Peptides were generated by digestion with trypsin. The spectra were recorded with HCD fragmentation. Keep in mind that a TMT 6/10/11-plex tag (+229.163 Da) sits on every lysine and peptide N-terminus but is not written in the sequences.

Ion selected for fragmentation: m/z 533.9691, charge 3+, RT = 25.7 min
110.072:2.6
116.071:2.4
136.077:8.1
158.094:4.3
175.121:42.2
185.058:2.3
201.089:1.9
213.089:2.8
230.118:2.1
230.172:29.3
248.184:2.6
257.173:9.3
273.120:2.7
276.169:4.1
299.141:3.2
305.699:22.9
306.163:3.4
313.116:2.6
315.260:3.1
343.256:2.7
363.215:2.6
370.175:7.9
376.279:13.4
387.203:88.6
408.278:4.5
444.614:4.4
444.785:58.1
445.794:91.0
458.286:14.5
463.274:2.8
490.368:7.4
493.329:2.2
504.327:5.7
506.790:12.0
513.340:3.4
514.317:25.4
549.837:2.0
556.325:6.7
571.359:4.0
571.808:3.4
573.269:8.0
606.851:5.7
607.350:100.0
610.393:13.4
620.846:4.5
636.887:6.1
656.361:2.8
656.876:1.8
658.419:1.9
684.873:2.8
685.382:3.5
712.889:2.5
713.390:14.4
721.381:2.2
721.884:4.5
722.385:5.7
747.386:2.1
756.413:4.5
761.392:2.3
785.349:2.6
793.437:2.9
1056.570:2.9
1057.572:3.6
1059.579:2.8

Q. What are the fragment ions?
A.
175.121	y1 +R
387.203	y3 +PD
573.269	y5 +AD
785.349	y7 +PD
571.808	y8^2+ +K
343.256	b1 +I
458.286	b2 +D
408.278	b3^2+ +K
514.317	b5^2+ +PD
549.837	b6^2+ +A
607.350	b7^2+ +D
713.390	b9^2+ +PD
158.094	y1-NH3
273.120	y2-NH3
370.175	y3-NH3
315.260	a1
213.089	int. PD
685.382	int. DKPD
230.172	cleaved tag

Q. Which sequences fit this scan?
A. IDKPDADPDR
Estimated confidence: confident